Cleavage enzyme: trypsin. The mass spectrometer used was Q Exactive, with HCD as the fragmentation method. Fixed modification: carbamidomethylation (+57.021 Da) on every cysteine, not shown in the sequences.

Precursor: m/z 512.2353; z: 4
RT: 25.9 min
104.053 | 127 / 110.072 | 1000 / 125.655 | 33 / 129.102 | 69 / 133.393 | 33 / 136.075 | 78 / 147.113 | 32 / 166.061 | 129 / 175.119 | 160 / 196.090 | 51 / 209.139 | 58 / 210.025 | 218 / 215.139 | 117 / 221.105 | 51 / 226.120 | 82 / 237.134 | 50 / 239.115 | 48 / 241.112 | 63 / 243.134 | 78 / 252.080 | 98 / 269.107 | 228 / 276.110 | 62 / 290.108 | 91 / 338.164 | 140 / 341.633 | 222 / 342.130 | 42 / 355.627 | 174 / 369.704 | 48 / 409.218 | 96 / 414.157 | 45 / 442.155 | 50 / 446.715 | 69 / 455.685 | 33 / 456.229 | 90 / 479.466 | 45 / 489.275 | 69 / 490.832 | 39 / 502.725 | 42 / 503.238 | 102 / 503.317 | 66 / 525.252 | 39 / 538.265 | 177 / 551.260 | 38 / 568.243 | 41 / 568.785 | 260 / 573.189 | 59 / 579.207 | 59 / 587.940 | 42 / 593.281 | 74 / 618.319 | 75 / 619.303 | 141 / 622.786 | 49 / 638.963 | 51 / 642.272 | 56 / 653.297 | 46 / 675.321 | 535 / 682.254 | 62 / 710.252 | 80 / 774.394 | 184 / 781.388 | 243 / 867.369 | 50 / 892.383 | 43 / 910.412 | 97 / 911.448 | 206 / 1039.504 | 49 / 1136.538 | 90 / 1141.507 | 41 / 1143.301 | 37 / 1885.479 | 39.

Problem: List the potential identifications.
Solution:
1) MHCSGHVTPQHVHEAYR, 99%

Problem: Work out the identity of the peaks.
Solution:
| m/z | ion |
|---|---|
| 104.053 | M immonium |
| 110.072 | H immonium |
| 136.075 | Y immonium |
| 175.119 | y1 |
| 209.139 | int HV-CO |
| 226.120 | int PQ |
| 237.134 | int HV |
| 241.112 | a2 |
| 269.107 | b2 |
| 338.164 | y5++ |
| 355.627 | b6++ |
| 409.218 | y3 |
| 455.685 | b8++ |
| 456.229 | y7++ |
| 503.238 | int HVHE |
| 538.265 | y4 |
| 568.243 | b10++ |
| 568.785 | y9++ |
| 573.189 | b5 |
| 593.281 | y15+++ |
| 619.303 | y10++ |
| 638.963 | y16+++ |
| 675.321 | y5 |
| 682.254 | a6 |
| 710.252 | b6 |
| 774.394 | y6 |
| 911.448 | y7 |
| 1039.504 | y8 |